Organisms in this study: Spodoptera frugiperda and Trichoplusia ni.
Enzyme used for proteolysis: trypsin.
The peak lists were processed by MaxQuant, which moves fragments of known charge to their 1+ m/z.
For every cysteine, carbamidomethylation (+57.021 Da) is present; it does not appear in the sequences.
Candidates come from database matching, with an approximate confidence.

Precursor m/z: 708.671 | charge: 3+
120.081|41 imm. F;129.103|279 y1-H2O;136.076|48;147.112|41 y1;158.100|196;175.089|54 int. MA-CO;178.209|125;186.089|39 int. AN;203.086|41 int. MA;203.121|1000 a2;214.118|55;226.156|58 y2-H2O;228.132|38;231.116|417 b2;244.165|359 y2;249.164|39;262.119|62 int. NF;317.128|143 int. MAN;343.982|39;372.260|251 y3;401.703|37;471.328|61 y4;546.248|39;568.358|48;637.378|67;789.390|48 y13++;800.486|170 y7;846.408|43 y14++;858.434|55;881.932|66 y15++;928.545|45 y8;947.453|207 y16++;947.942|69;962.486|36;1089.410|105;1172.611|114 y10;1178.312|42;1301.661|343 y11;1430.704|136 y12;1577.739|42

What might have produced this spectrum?
MVMANFEEDEQDTIVKPK
Match probability: 99%

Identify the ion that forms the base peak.
mz=203.121; ion=a2; description=the first 2 residues (MV), charge 1+, minus CO

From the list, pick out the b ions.
b2.